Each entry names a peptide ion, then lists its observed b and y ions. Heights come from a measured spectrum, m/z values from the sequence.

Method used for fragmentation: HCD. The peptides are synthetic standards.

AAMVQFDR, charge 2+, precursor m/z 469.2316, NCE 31
(143.081, 35) (b2);
(175.119, 57) (y1);
(274.122, 41) (b3);
(283.140, 5) (y4++);
(290.146, 6) (y2);
(373.190, 5) (b4);
(398.195, 4) (y6++);
(437.214, 33) (y3);
(565.273, 97) (y4);
(648.317, 1) (b6);
(664.341, 100) (y5);
(795.382, 63) (y6);
(866.419, 9) (y7)

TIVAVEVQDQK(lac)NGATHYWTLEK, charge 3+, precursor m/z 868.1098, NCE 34
(147.113, 53) (y1);
(215.139, 21) (b2);
(276.155, 100) (y2);
(314.207, 11) (b3);
(385.245, 36) (b4);
(484.313, 5) (b5);
(613.356, 6) (b6);
(660.323, 4) (y11++)

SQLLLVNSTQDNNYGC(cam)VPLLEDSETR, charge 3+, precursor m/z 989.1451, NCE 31
(175.119, 29) (y1);
(216.098, 13) (b2);
(276.167, 3) (y2);
(329.182, 29) (b3);
(405.209, 1) (y3);
(442.266, 13) (b4);
(492.241, 14) (y4);
(530.269, 11) (y9++);
(555.350, 6) (b5);
(607.268, 8) (y5);
(654.419, 3) (b6);
(736.311, 8) (y6);
(849.395, 11) (y7);
(956.541, 3) (b9);
(962.479, 7) (y8);
(1059.532, 100) (y9);
(1158.600, 1) (y10);
(1313.670, 13) (b12);
(1375.652, 9) (y12);
(1375.669, 9) (y24++);
(1652.758, 1) (y14)

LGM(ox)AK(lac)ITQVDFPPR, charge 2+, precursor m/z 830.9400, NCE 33
(171.113, 23) (b2);
(175.119, 62) (y1);
(272.172, 16) (y2);
(318.148, 31) (b3);
(369.224, 61) (y3);
(389.185, 13) (b4);
(516.293, 69) (y4);
(589.301, 19) (b5);
(631.320, 18) (y5);
(702.385, 8) (b6);
(730.388, 10) (y6);
(858.447, 20) (y7);
(959.495, 100) (y8);
(1072.579, 82) (y9);
(1145.587, 10) (b10);
(1272.695, 32) (y10);
(1343.732, 34) (y11)

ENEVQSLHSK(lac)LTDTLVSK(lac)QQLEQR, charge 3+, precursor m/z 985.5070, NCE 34
(175.119, 36) (y1);
(244.093, 15) (b2);
(303.178, 32) (y2);
(373.135, 13) (b3);
(432.220, 20) (y3);
(545.304, 18) (y4);
(673.363, 31) (y5);
(801.421, 36) (y6);
(937.437, 7) (b8);
(1001.537, 25) (y7);
(1088.569, 100) (y8);
(1187.638, 49) (y9);
(1224.585, 12) (b10);
(1300.722, 9) (y10);
(1337.670, 16) (b11);
(1516.797, 7) (y12);
(1553.744, 6) (b13)